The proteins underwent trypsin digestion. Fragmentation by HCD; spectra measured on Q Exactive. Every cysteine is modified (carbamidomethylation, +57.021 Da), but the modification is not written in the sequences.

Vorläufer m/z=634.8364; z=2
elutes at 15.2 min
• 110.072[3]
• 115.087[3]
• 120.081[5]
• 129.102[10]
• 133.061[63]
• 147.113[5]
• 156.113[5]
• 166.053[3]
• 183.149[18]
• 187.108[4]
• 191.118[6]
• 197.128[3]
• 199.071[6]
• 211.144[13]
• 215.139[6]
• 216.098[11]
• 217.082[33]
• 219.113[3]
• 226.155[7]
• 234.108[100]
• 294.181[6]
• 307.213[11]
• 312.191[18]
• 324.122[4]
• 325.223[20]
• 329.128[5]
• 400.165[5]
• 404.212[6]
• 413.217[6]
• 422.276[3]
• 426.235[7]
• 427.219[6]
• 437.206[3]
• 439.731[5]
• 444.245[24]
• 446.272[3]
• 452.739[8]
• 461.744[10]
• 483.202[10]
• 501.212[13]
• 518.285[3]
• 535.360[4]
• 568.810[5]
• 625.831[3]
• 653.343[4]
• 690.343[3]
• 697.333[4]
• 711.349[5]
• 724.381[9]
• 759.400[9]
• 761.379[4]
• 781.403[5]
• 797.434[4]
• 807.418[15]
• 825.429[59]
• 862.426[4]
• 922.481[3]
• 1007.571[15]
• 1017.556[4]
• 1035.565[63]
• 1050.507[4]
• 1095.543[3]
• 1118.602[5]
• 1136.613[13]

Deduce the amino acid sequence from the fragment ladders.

The precursor ion at m/z 634.8364 carries charge 2+, so its neutral mass is 1267.658 Da.

Take water plus a proton (19.018) as the start and read the y series from the C-terminus:
y1 133.061: +114.043 = N
y2 234.108: +101.047 = T
y4 444.245: +210.137 = tentatively L/I + P, order unknown
Spacing between the final y ion and MH+: 824.42 = a gap, left open

In the b series, reading runs from the N-terminus and begins at a proton (1.007):
b2 226.155: +225.148 = tentatively K + P, order unknown
b3 325.223: +99.068 = V
b4 422.276: +97.053 = P
b6 653.343: +231.067 = tentatively A + C(+57.02), order unknown
b7 724.381: +71.038 = A
b8 825.429: +101.048 = T
b9 922.481: +97.052 = P
b10 1035.565: +113.084 = L/I
b11 1136.613: +101.048 = T
The gap from the last b ion to the whole peptide (MH+, less water) is 114.04, which corresponds to N

Together the steps give (225.148 Da)VP(231.067 Da)ATPLTN, with each open stretch written as its mass. L stands for leucine or isoleucine, which have the same mass.

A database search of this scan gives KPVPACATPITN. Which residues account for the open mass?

Gap 225.148 -> KP (225.148)
Gap 231.067 -> AC(cam) (231.068)
Total: 1267.659 Da calculated, 1267.658 Da from the precursor.

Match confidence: 99%
What each peak is: 133.061 [y1] | 183.149 [int(PI-CO)] | 197.128 [int(PV)] | 211.144 [int(PI)] | 215.139 [int(IT)] | 216.098 [y2-H2O] | 217.082 [y2-NH3] | 226.155 [b2] | 234.108 [y2] | 294.181 [int(PVP)] | 307.213 [b3-H2O] | 312.191 [int(TPI)] | 325.223 [b3] | 329.128 [int(PAC)] | 400.165 [int(PACA)] | 404.212 [b8-H2O++] | 413.217 [b8++] | 422.276 [b4] | 426.235 [y4-H2O] | 427.219 [y4-NH3] | 444.245 [y4] | 452.739 [b9-H2O++] | 461.744 [b9++] | 501.212 [int(PACAT)] | 518.285 [b10++] | 568.810 [b11++] | 625.831 [precursor-H2O++] | 653.343 [b6] | 724.381 [b7] | 797.434 [a8] | 807.418 [b8-H2O] | 825.429 [b8] | 922.481 [b9] | 1007.571 [a10] | 1017.556 [b10-H2O] | 1035.565 [b10] | 1118.602 [b11-H2O] | 1136.613 [b11]